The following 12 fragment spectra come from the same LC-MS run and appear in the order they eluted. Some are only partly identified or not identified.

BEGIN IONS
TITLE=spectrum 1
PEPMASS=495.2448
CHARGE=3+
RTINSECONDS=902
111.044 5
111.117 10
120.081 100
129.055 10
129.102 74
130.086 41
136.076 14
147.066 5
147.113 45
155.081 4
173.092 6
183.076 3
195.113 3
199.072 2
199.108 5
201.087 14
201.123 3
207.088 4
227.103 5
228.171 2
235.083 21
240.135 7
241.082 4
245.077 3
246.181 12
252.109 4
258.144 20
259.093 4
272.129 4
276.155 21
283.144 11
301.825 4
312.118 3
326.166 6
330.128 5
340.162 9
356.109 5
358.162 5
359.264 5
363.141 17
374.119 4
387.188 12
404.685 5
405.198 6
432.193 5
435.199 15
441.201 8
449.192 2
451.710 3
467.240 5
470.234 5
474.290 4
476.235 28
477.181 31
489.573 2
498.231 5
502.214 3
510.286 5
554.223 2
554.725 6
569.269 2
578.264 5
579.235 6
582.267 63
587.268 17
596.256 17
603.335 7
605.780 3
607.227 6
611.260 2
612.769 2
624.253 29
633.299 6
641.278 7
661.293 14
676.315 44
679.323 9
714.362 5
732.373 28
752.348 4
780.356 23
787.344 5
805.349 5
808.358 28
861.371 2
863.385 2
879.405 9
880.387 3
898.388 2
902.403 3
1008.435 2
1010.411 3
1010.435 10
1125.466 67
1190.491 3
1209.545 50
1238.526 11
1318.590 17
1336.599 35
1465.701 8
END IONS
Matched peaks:
m/z 147.113: y(1) +K
m/z 246.181: y(2) +V
m/z 359.264: y(3) +I
m/z 474.290: y(4) +D
m/z 603.335: y(5) +E
m/z 732.373: y(6) +E
m/z 235.083: b(2) +D[-18.0106]H
m/z 363.141: b(3) +Q
m/z 477.181: b(4) +N
m/z 624.253: b(5) +F
m/z 752.348: b(6) +K
m/z 441.201: b(7)++ +E
m/z 1010.435: b(8) +E
m/z 1125.466: b(9) +D
m/z 1238.526: b(10) +I
m/z 129.102: y(1)-H2O
m/z 130.086: y(1)-NH3
m/z 228.171: y(2)-H2O
m/z 714.362: y(6)-H2O
m/z 607.227: b(5)-NH3
m/z 863.385: b(7)-H2O
m/z 432.193: b(7)-H2O++
m/z 554.223: b(9)-H2O++
m/z 554.725: b(9)-NH3++
m/z 611.260: b(10)-NH3++
m/z 207.088: a(2)
m/z 449.192: a(4)
m/z 596.256: a(5)
m/z 489.573: precursor-NH3+++
m/z 356.109: EED-H2O internal
m/z 358.162: EDI internal
m/z 374.119: EED internal
m/z 387.188: KEE internal
m/z 502.214: KEED internal
m/z 120.081: F immonium
Plausible peptides:
1) D[-18.0106]HQNFKEEDIVK, probability 0.90

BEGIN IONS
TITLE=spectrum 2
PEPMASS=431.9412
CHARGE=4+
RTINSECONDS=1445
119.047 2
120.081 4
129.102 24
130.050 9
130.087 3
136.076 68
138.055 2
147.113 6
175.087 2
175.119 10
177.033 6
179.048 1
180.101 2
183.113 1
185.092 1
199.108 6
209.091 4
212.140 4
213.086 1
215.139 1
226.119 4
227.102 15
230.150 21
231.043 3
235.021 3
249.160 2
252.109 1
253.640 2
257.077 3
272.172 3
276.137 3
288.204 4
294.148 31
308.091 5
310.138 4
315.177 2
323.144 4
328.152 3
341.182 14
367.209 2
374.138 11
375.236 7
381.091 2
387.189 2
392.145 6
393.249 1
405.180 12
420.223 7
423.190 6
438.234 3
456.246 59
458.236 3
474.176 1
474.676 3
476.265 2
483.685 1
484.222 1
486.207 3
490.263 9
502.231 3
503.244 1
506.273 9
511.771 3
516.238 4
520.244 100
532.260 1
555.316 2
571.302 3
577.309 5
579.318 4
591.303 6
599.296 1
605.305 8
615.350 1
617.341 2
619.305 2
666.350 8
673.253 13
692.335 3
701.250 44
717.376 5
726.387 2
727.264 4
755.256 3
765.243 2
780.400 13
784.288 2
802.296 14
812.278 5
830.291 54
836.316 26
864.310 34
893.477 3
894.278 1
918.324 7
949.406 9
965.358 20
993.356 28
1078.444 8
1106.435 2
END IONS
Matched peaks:
m/z 147.113: y(1) +K
m/z 294.148: y(2) +M[+15.9949]
m/z 423.190: y(3) +E
m/z 520.244: y(4) +P
m/z 619.305: y(5) +V
m/z 830.291: b(5)
m/z 993.356: b(6) +Y
m/z 1106.435: b(7) +I
m/z 129.102: y(1)-H2O
m/z 130.087: y(1)-NH3
m/z 230.150: y(2)-CH4SO
m/z 276.137: y(2)-H2O
m/z 405.180: y(3)-H2O
m/z 456.246: y(4)-CH4SO
m/z 502.231: y(4)-H2O
m/z 252.109: y(4)-NH3++
m/z 555.316: y(5)-CH4SO
m/z 812.278: b(5)-H2O
m/z 802.296: a(5)
m/z 965.358: a(6)
m/z 1078.444: a(7)
m/z 323.144: ANH internal
m/z 374.138: PEM[+15.9949] internal
m/z 486.207: ANHY internal
m/z 136.076: Y immonium
Plausible peptides:
1) VC[+305.0682]ANHYIVPEM[+15.9949]K, probability 0.85

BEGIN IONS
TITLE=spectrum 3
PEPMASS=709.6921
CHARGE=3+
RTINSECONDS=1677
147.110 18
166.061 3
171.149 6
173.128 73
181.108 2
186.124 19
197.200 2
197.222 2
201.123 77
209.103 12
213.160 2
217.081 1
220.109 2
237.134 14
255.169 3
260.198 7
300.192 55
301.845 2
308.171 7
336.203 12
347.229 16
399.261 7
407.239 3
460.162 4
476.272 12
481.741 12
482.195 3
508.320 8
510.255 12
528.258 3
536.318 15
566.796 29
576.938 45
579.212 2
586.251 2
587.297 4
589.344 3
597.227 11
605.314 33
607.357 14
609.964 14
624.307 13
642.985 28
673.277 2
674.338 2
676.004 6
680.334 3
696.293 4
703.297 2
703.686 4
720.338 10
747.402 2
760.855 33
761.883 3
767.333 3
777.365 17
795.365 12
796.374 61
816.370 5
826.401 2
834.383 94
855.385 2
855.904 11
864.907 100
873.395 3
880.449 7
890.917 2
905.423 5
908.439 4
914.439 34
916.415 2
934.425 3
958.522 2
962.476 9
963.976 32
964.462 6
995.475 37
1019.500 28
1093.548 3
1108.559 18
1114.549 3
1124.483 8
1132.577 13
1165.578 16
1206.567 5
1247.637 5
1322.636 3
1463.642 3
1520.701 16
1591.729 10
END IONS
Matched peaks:
m/z 147.110: y(1) +K
m/z 260.198: y(2) +L
m/z 347.229: y(3) +S
m/z 476.272: y(4) +E
m/z 605.314: y(5) +E
m/z 720.338: y(6) +N[+0.9840]
m/z 777.365: y(7) +G
m/z 834.383: y(8) +G
m/z 962.476: y(9) +K
m/z 481.741: y(9)++
m/z 1019.500: y(10) +G
m/z 510.255: y(10)++
m/z 1132.577: y(11) +L
m/z 566.796: y(11)++
m/z 624.307: y(12)++ +D
m/z 1520.701: y(15) +GTD
m/z 760.855: y(15)++
m/z 1591.729: y(16) +A
m/z 796.374: y(16)++
m/z 864.907: y(17)++ +H
m/z 914.439: y(18)++ +V
m/z 609.964: y(18)+++
m/z 963.976: y(19)++ +V
m/z 642.985: y(19)+++
m/z 676.004: y(20)+++ +V
m/z 201.123: b(2) +TV
m/z 300.192: b(3) +V
m/z 399.261: b(4) +V
m/z 536.318: b(5) +H
m/z 607.357: b(6) +A
m/z 880.449: b(9) +GTD
m/z 995.475: b(10) +D
m/z 1108.559: b(11) +L
m/z 1165.578: b(12) +G
m/z 761.883: b(16)++
m/z 826.401: b(17)++ +E
m/z 890.917: b(18)++ +E
m/z 934.425: b(19)++ +S
m/z 587.297: y(5)-H2O
m/z 816.370: y(8)-H2O
m/z 855.904: y(17)-H2O++
m/z 905.423: y(18)-H2O++
m/z 589.344: b(6)-H2O
m/z 747.402: b(8)-H2O
m/z 173.128: a(2)
m/z 508.320: a(5)
m/z 703.686: precursor-H2O+++
m/z 181.108: HA-CO internal
m/z 186.124: GK internal
m/z 209.103: HA internal
m/z 217.081: TD internal
m/z 237.134: VH internal
m/z 308.171: VHA internal
m/z 336.203: VVH internal
m/z 407.239: VVHA internal
Plausible peptides:
1) TVVVHAGTDDLGKGGN[+0.9840]EESLK, probability 0.99

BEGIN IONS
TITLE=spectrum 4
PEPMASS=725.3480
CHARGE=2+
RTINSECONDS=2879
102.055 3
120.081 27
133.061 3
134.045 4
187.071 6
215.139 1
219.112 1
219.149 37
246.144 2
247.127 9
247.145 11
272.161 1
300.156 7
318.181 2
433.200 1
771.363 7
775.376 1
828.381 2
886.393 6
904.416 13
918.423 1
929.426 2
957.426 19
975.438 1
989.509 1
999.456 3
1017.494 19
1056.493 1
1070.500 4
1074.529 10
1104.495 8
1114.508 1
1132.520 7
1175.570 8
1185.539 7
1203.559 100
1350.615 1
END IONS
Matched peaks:
m/z 134.045: y(1) +N[+0.9840]
m/z 247.127: y(2) +I
m/z 1132.520: y(10)
m/z 1350.615: y(12) +FA
m/z 247.145: b(2) +VF
m/z 318.181: b(3) +A
m/z 433.200: b(4) +D
m/z 775.376: b(7) +GRE
m/z 904.416: b(8) +E
m/z 1017.494: b(9) +L
m/z 1074.529: b(10) +G
m/z 1203.559: b(11) +E
m/z 999.456: y(9)-H2O
m/z 1114.508: y(10)-H2O
m/z 886.393: b(8)-H2O
m/z 1056.493: b(10)-H2O
m/z 1185.539: b(11)-H2O
m/z 219.149: a(2)
m/z 989.509: a(9)
m/z 1175.570: a(11)
m/z 187.071: AD internal
m/z 219.112: FA internal
m/z 300.156: ELG internal
m/z 102.055: E immonium
m/z 120.081: F immonium
Plausible peptides:
1) VFADGREELGEIN[+0.9840], probability 0.98

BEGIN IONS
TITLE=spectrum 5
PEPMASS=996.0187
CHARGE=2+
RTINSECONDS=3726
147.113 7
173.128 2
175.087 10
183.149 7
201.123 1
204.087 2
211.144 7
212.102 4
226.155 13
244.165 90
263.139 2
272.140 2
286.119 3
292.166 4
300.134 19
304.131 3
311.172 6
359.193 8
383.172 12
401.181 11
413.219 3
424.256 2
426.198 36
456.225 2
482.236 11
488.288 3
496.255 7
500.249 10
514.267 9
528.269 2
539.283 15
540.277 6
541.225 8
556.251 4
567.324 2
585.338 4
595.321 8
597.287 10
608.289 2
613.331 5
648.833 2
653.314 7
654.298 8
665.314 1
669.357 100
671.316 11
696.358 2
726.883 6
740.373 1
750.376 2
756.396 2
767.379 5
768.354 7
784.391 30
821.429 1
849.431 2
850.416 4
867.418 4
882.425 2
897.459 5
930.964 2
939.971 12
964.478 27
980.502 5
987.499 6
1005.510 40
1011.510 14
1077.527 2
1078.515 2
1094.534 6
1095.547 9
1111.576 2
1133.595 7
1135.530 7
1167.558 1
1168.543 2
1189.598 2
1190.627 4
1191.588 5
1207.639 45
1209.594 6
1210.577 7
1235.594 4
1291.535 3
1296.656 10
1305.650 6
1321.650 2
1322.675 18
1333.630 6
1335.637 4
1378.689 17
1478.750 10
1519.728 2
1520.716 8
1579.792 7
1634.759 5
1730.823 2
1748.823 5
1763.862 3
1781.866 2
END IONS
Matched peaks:
m/z 147.113: y(1) +K
m/z 244.165: y(2) +P
m/z 359.193: y(3) +D
m/z 669.357: y(6) +PNV
m/z 897.459: y(8) +ID
m/z 1011.510: y(9) +N
m/z 1321.650: y(12) +NPV
m/z 1378.689: y(13) +G
m/z 211.144: b(2) +IP
m/z 413.219: b(3) +W[+15.9949]
m/z 514.267: b(4) +T
m/z 613.331: b(5) +V
m/z 784.391: b(7) +GN
m/z 980.502: b(9) +PV
m/z 1207.639: b(11) +NI
m/z 1322.675: b(12) +D
m/z 226.155: y(2)-H2O
m/z 1189.598: y(11)-H2O
m/z 1763.862: y(16)-NH3
m/z 882.425: y(16)-NH3++
m/z 930.964: y(17)-NH3++
m/z 496.255: b(4)-H2O
m/z 595.321: b(5)-H2O
m/z 767.379: b(7)-NH3
m/z 1077.527: b(10)-NH3
m/z 1190.627: b(11)-NH3
m/z 1305.650: b(12)-NH3
m/z 1730.823: b(16)-NH3
m/z 183.149: a(2)
m/z 585.338: a(5)
m/z 987.499: precursor-NH3++
m/z 173.128: TV-CO internal
m/z 201.123: TV internal
m/z 212.102: NP internal
m/z 272.140: PW[+15.9949]-CO internal
m/z 286.119: W[+15.9949]T-H2O internal
m/z 300.134: PW[+15.9949] internal
m/z 304.131: W[+15.9949]T internal
m/z 311.172: NPV internal
m/z 383.172: PW[+15.9949]T-H2O internal
m/z 401.181: PW[+15.9949]T internal
m/z 424.256: PVNI internal
m/z 426.198: DPNV internal
m/z 500.249: PW[+15.9949]TV internal
m/z 539.283: PVNID internal
m/z 671.316: PW[+15.9949]TVGN internal
Plausible peptides:
1) IPW[+15.9949]TVGNPVNIDPNVDPK, probability 0.75

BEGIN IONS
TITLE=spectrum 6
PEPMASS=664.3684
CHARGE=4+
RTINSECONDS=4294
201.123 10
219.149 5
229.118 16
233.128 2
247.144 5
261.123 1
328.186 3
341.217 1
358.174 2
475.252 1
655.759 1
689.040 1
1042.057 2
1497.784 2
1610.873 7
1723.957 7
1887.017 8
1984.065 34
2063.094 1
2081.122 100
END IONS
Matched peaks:
m/z 1497.784: y(13)
m/z 1610.873: y(14) +L
m/z 1723.957: y(15) +L
m/z 1887.017: y(16) +Y
m/z 1984.065: y(17) +P
m/z 2081.122: y(18) +P
m/z 229.118: b(2) +VE
m/z 328.186: b(3) +V
m/z 475.252: b(4) +F
m/z 2063.094: y(18)-H2O
m/z 201.123: a(2)
m/z 219.149: VF-CO internal
m/z 233.128: PY-CO internal
m/z 247.144: VF internal
m/z 261.123: PY internal
m/z 341.217: LLN internal
m/z 358.174: PPY internal
Plausible peptides:
1) VEVFVPPYLLNGKPRPSFTLQN[-17.0265]R, probability 0.15
2) VEVFVPPYLLN[-17.0265]GKPRPSFTLQNR, probability 0.15
Positional isomers that this scan does not fully resolve.

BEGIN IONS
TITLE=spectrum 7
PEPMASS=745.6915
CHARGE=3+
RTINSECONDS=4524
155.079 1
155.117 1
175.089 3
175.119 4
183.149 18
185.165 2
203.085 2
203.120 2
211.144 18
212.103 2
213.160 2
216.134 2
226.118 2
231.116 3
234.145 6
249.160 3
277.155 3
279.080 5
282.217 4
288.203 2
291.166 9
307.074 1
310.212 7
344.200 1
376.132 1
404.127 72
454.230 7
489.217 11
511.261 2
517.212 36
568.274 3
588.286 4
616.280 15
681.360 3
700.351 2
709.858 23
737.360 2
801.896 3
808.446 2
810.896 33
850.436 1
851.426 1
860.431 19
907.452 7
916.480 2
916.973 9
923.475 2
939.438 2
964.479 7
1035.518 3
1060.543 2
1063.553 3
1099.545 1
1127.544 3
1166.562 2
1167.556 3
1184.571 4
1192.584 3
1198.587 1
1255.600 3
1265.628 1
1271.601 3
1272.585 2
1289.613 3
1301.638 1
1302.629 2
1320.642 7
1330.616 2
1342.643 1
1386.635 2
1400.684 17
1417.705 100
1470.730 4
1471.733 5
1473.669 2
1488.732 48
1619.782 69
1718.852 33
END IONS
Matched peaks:
m/z 234.145: y(2) +SK
m/z 291.166: y(3) +G
m/z 454.230: y(4) +Y
m/z 568.274: y(5) +N
m/z 681.360: y(6) +L
m/z 907.452: y(8) +PE
m/z 1063.553: y(9) +R
m/z 1192.584: y(10) +E
m/z 1320.642: y(12) +GA
m/z 1417.705: y(13) +P
m/z 1488.732: y(14) +A
m/z 1619.782: y(15) +M
m/z 1718.852: y(16) +V
m/z 916.480: y(17)++ +L
m/z 307.074: b(2) +C[+39.9949]Y
m/z 404.127: b(3) +P
m/z 517.212: b(4) +L
m/z 616.280: b(5) +V
m/z 216.134: y(2)-H2O
m/z 588.286: y(10)-NH3++
m/z 1400.684: y(13)-NH3
m/z 700.351: y(13)-H2O++
m/z 1470.730: y(14)-H2O
m/z 279.080: a(2)
m/z 376.132: a(3)
m/z 489.217: a(4)
m/z 175.089: MA-CO internal
m/z 183.149: PL-CO internal
m/z 185.165: LV-CO internal
m/z 203.085: MA internal
m/z 203.120: VM-CO internal
m/z 211.144: PL internal
m/z 213.160: LV internal
m/z 226.118: APG internal
m/z 231.116: VM internal
m/z 310.212: PLV internal
m/z 344.200: LVM internal
m/z 511.261: PGAER internal
m/z 1471.733: y(14)-H2O M+1
Plausible peptides:
1) C[+39.9949]YPLVMAPGAERPELNYGSK, probability 0.75

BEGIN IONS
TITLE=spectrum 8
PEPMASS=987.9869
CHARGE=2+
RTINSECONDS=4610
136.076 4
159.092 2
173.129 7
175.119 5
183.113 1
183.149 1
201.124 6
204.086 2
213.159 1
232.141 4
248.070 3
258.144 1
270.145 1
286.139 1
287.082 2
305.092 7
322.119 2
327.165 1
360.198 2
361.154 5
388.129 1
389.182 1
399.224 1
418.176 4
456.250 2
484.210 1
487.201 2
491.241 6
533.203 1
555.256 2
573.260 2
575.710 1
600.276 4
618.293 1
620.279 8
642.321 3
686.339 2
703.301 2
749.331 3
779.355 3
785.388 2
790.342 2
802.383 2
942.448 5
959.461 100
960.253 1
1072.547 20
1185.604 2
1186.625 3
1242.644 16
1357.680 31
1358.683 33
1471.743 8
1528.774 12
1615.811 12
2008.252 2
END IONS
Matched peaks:
m/z 175.119: y(1) +R
m/z 232.141: y(2) +G
m/z 360.198: y(3) +Q
m/z 491.241: y(4) +M
m/z 620.279: y(5) +E
m/z 749.331: y(6) +E
m/z 959.461: y(8) +PL
m/z 1072.547: y(9) +I
m/z 1242.644: y(11) +GL
m/z 1357.680: y(12) +N[+0.9840]
m/z 201.124: b(2) +TV
m/z 361.154: b(3) +C[+57.0215]
m/z 618.293: b(6) +SGL
m/z 790.342: b(8) +N[+0.9840]G
m/z 183.113: b(2)-H2O
m/z 487.201: b(5)-H2O
m/z 600.276: b(6)-H2O
m/z 173.129: a(2)
m/z 248.070: C[+57.0215]S internal
m/z 258.144: SGL internal
m/z 286.139: GLN[+0.9840] internal
m/z 287.082: C[+57.0215]SG-H2O internal
m/z 305.092: C[+57.0215]SG internal
m/z 399.224: LN[+0.9840]GL internal
m/z 418.176: C[+57.0215]SGL internal
m/z 1358.683: y(12) M+1
Plausible peptides:
1) TVC[+57.0215]SGLN[+0.9840]GLIPLEEMQGR, probability 0.90

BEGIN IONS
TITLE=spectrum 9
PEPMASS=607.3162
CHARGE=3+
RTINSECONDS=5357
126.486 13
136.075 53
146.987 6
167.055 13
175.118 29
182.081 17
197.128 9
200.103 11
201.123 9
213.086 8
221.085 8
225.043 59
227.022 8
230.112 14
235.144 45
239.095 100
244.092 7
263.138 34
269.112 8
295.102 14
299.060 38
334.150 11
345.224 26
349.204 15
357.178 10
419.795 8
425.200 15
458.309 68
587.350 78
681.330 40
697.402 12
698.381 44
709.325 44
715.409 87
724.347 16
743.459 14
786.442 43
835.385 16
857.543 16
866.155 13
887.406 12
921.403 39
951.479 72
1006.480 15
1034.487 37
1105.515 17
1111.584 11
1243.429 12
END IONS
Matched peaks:
m/z 175.118: y(1) +R
m/z 345.224: y(3) +GI
m/z 458.309: y(4) +L
m/z 587.350: y(5) +E
m/z 715.409: y(6) +Q
m/z 786.442: y(7) +A
m/z 709.325: b(6)
m/z 921.403: b(8) +PD
m/z 1034.487: b(9) +L
m/z 1105.515: b(10) +A
m/z 697.402: y(6)-H2O
m/z 698.381: y(6)-NH3
m/z 349.204: y(6)-H2O++
m/z 681.330: a(6)
m/z 200.103: AQ internal
m/z 213.086: PD internal
Plausible peptides:
1) FD[-18.0106]VDHLPDLAQELGIR, probability 0.40
2) FDVD[-18.0106]HLPDLAQELGIR, probability 0.40
Positional isomers that this scan does not fully resolve.

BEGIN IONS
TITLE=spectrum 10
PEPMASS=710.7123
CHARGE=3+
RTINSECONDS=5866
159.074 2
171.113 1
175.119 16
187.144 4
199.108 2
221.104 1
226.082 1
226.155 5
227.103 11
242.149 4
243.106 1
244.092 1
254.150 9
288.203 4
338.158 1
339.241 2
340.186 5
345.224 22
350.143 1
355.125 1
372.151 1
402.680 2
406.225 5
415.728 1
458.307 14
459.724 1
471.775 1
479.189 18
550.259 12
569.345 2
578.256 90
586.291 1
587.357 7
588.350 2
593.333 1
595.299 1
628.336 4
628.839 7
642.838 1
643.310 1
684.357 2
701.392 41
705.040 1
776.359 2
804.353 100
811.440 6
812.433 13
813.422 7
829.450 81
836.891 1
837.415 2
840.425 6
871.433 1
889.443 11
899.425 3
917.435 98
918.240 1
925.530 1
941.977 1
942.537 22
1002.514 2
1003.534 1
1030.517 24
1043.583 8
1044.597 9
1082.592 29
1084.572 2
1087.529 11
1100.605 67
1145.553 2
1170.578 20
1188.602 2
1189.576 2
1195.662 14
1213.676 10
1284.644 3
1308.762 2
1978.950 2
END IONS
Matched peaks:
m/z 175.119: y(1) +R
m/z 288.203: y(2) +I
m/z 345.224: y(3) +G
m/z 458.307: y(4) +L
m/z 587.357: y(5) +E
m/z 701.392: y(6) +N
m/z 829.450: y(7) +Q
m/z 942.537: y(8) +I
m/z 471.775: y(8)++
m/z 1043.583: y(9) +T
m/z 1100.605: y(10) +G
m/z 221.104: b(2) +[+26.0157]-HG
m/z 350.143: b(3) +E
m/z 479.189: b(4) +E
m/z 578.256: b(5) +V
m/z 338.158: b(6)++ +P
m/z 804.353: b(7) +E
m/z 402.680: b(7)++
m/z 917.435: b(8) +L
m/z 1030.517: b(9) +L
m/z 569.345: y(5)-H2O
m/z 811.440: y(7)-H2O
m/z 812.433: y(7)-NH3
m/z 406.225: y(7)-H2O++
m/z 1082.592: y(10)-H2O
m/z 1308.762: y(12)-H2O
m/z 899.425: b(8)-H2O
m/z 1170.578: b(11)-H2O
m/z 550.259: a(5)
m/z 776.359: a(7)
m/z 889.443: a(8)
m/z 705.040: precursor-NH3+++
m/z 171.113: LG internal
m/z 199.108: PE-CO internal
m/z 226.082: NE-H2O internal
m/z 227.103: PE internal
m/z 242.149: IQ internal
m/z 243.106: QN internal
m/z 244.092: NE internal
m/z 340.186: PEL internal
m/z 372.151: QNE internal
Plausible peptides:
1) [+26.0157]-HGEEVPELLGTIQNELGIR, probability 0.75

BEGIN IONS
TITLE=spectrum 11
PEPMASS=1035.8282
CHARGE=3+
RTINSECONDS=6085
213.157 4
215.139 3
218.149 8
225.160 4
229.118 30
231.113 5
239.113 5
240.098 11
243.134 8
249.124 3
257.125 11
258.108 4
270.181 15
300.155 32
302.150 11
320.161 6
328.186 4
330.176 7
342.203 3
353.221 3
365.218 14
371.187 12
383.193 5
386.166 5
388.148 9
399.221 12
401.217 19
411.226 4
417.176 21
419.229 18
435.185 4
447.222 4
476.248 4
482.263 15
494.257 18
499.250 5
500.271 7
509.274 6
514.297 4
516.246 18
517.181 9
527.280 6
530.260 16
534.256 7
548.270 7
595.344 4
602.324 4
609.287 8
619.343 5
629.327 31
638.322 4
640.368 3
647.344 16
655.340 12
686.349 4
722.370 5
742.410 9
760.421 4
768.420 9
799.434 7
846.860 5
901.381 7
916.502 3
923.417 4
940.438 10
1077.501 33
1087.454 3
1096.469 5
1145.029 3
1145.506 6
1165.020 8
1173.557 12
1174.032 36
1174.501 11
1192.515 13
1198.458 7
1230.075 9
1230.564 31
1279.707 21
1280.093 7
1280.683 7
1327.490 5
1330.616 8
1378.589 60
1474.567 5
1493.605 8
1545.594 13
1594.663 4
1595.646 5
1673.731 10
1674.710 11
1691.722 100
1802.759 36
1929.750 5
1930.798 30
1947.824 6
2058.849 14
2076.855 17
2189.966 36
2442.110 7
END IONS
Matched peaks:
m/z 218.149: y(2) +AK
m/z 365.218: y(3) +F
m/z 494.257: y(4) +E
m/z 609.287: y(5) +D
m/z 722.370: y(6) +L
m/z 940.438: y(7) +W[+31.9898]
m/z 1077.501: y(8) +H
m/z 1192.515: y(9) +D
m/z 1378.589: y(11) +GE
m/z 1493.605: y(12) +D
m/z 1594.663: y(13) +T
m/z 1691.722: y(14) +P
m/z 1947.824: y(16) +QQ
m/z 2076.855: y(17) +E
m/z 2189.966: y(18) +L
m/z 1145.029: y(19)++ +V
m/z 1230.075: y(21)++ +IG
m/z 229.118: b(2) +LD
m/z 300.155: b(3) +A
m/z 447.222: b(4) +F
m/z 548.270: b(5) +T
m/z 647.344: b(6) +V
m/z 760.421: b(7) +I
m/z 916.502: b(9) +GV
m/z 476.248: y(4)-H2O
m/z 923.417: y(7)-NH3
m/z 1174.501: y(9)-H2O
m/z 1673.731: y(14)-H2O
m/z 1674.710: y(14)-NH3
m/z 1802.759: y(15)-NH3
m/z 901.381: y(15)-H2O++
m/z 1930.798: y(16)-NH3
m/z 2058.849: y(17)-H2O
m/z 1165.020: y(20)-NH3++
m/z 2442.110: y(21)-NH3
m/z 530.260: b(5)-H2O
m/z 629.327: b(6)-H2O
m/z 742.410: b(7)-H2O
m/z 799.434: b(8)-H2O
m/z 419.229: a(4)
m/z 619.343: a(6)
m/z 215.139: LE-CO internal
m/z 231.113: FT-H2O internal
m/z 240.098: EQ-H2O internal
m/z 243.134: LE internal
m/z 249.124: FT internal
m/z 257.125: QQ internal
m/z 258.108: EQ internal
m/z 270.181: VIG internal
m/z 302.150: AFT-H2O internal
m/z 320.161: AFT internal
m/z 342.203: VLE internal
m/z 386.166: EQQ internal
m/z 399.221: GVLE internal
m/z 435.185: DAFT internal
m/z 499.250: LEQQ internal
Plausible peptides:
1) LDAFTVIGVLEQQPTDGEDHW[+31.9898]LDEFAK, probability 0.90

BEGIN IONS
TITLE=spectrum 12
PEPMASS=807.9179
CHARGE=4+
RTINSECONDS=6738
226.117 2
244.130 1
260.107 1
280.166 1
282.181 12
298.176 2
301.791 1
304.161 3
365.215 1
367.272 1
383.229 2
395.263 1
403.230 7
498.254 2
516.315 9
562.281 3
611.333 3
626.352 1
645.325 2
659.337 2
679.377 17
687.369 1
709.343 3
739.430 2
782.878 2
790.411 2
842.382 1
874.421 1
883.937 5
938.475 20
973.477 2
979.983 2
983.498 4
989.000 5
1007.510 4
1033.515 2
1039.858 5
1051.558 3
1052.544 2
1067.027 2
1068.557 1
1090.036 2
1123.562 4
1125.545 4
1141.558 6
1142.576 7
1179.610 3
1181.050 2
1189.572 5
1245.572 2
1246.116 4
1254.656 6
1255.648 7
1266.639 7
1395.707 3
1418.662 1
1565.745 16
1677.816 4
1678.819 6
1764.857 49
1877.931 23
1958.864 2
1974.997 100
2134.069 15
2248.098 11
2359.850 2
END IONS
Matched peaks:
m/z 304.161: y(2) +ER
m/z 403.230: y(3) +V
m/z 516.315: y(4) +L
m/z 679.377: y(5) +Y
m/z 938.475: y(7) +MQ
m/z 1051.558: y(8) +I
m/z 1179.610: y(10) +GA
m/z 1266.639: y(11) +S
m/z 709.343: y(12)++ +E[+21.9819]
m/z 782.878: y(13)++ +F
m/z 1677.816: y(14) +L
m/z 1764.857: y(15) +S
m/z 1877.931: y(16) +I
m/z 1974.997: y(17) +P
m/z 1067.027: y(19)++ +GT
m/z 2248.098: y(20) +D
m/z 282.181: b(3) +IPA
m/z 395.263: b(4) +L
m/z 611.333: b(6) +TD
m/z 739.430: b(7) +K
m/z 1254.656: b(12)
m/z 790.411: y(6)-NH3
m/z 874.421: y(15)-NH3++
m/z 973.477: b(18)-NH3++
m/z 367.272: a(4)
m/z 244.130: DK internal
m/z 260.107: MQ internal
m/z 280.166: PIS-H2O internal
m/z 298.176: PIS internal
m/z 383.229: PALT internal
m/z 498.254: PALTD internal
m/z 626.352: PALTDK internal
m/z 1255.648: b(12) M+1
m/z 1678.819: y(14) M+1
Plausible peptides:
1) IPALTDKLEDGTPISLFESGAIMQYLVER with a sodium ion in place of a proton (+21.982 Da) (unlocalised), probability 0.90

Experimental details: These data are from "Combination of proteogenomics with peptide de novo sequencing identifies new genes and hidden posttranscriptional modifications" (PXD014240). Origin (species): Sordaria macrospora. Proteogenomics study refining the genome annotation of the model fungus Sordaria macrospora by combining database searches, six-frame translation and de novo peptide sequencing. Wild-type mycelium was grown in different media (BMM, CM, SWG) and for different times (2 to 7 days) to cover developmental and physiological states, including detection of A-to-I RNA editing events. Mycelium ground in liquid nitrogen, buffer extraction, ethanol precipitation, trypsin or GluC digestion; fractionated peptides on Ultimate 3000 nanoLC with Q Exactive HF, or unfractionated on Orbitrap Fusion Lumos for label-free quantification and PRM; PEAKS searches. Sample conditions: strain: R19027 (wild type); genotype: wild type; genome: PRJNA391581; material: mycelium; time: 7 days; medium: BMM liquid medium; method: trypsin digestion, pH 8. Peptides were generated by digestion with trypsin.